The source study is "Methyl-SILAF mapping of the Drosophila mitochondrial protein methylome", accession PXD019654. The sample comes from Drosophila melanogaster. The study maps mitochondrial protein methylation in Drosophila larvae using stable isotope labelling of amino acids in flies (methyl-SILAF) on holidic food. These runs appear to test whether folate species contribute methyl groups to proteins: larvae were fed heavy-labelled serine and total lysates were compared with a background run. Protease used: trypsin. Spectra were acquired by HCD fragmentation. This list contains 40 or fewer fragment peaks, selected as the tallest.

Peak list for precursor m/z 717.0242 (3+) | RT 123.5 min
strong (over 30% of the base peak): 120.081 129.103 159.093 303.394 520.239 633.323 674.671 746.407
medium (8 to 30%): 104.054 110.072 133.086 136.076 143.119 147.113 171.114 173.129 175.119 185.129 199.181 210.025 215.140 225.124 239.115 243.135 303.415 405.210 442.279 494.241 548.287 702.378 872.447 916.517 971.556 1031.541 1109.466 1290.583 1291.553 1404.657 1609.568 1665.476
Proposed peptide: KVTHC(cam)VFDMDGLLLDTER (high)
Modified residues: carbamidomethylation on C5
Formula: C92H149N25O30S2
Theoretical neutral mass: 2148.0344 Da
Error: +7.6 ppm
Share of listed intensity explained: 45%
Bond coverage: 9 of 17
Organism: Drosophila melanogaster
Order taken from the database: K1-F7, G11-L12, T16-E17
Marked peaks: immonium M = 104.054, immonium H = 110.072, immonium F = 120.081, int. GL-28 = 143.119, int. GL = 171.114, y_1 = 175.119, int. TH = 239.115, y_3 = 405.210, b_8^2 = 494.241, y_4 = 520.239, y_5 = 633.323, y_6 = 746.407, b_7 = 872.447, y_8 = 916.517, y_9 = 1031.541